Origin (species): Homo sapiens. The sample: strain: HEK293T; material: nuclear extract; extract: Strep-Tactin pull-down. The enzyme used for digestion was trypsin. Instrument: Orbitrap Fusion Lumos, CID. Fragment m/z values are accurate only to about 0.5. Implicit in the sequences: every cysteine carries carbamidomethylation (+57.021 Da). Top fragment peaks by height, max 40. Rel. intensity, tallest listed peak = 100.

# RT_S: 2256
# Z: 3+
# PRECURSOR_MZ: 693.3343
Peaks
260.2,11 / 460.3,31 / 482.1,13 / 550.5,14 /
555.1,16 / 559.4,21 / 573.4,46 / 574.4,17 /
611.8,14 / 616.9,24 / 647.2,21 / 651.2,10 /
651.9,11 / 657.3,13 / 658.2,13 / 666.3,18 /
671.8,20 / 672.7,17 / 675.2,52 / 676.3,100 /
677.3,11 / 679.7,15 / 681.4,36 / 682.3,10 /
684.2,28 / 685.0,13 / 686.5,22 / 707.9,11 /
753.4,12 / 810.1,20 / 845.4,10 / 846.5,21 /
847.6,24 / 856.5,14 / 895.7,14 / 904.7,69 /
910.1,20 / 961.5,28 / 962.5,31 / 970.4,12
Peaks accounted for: y2 +IK 260.2 | y4 +AE 460.3 | y5 +I 573.4 | y6 +I 686.5 | y7 +C 846.5 | y8 +D 961.5 | y10++ +NM(+15.99) 611.8 | y14++ 847.6 | y15++ +N 904.7 | b7 856.5 | b8 +N 970.4 | b9++ +M(+15.99) 559.4 | b10++ +D 616.9 | b12++ +CI 753.4 | b13++ +I 810.1 | b14++ +A 845.4 | b15++ +E 910.1 | b9-H2O++ 550.5 | y5 iso1 574.4
Best hit: (+42.01)-LDNSRDLNM(+15.99)DCIIAEIK, moderate, 80%
Observed mass: 2076.981 Da